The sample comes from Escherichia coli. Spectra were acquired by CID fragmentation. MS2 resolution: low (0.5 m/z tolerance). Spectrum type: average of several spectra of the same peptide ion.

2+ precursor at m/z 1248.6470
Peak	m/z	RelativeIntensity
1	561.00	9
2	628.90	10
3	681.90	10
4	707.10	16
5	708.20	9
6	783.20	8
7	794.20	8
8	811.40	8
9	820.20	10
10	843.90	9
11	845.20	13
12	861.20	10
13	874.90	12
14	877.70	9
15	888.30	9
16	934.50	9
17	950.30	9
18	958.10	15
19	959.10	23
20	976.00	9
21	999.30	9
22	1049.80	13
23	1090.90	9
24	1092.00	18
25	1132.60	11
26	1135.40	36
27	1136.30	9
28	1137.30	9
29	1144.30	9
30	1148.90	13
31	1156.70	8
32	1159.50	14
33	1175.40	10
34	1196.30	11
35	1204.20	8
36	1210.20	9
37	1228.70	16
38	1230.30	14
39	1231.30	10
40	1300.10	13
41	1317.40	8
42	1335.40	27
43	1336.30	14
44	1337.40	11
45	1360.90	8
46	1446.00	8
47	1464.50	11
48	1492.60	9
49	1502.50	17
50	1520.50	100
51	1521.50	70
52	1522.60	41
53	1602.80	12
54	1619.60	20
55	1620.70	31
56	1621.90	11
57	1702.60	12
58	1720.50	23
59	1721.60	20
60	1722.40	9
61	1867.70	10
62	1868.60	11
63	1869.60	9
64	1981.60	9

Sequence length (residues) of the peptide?
23 amino acid residues.

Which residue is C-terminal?
Lysine [K].

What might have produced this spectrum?
LAEGEEFTVGQSISVELFADVKK
ID confidence: 99%

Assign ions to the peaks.
b_6 628.90 | y_6 707.10 | y_6+i 708.20 | y_7 820.20 | y_17^2 934.50 | b_9-H2O 958.10 | y_20^2 1092.00 | y_10 1135.40 | y_10+i 1136.30 | b_11-NH3 1144.30 | b_22^2 1175.40 | b_12-H2O 1230.30 | y_12 1335.40 | y_12+i 1336.30 | y_14-H2O 1502.50 | y_14 1520.50 | y_14+i 1521.50 | y_15 1619.60 | y_17 1867.70 | y_17+i 1868.60

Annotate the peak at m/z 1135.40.
m/z 1135.40 is identified as y_10, representing the last 10 residues (SVELFADVKK), charge 1+.

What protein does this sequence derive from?
Large ribosomal subunit protein uL3 (rplC, P60438), residues 84 to 106.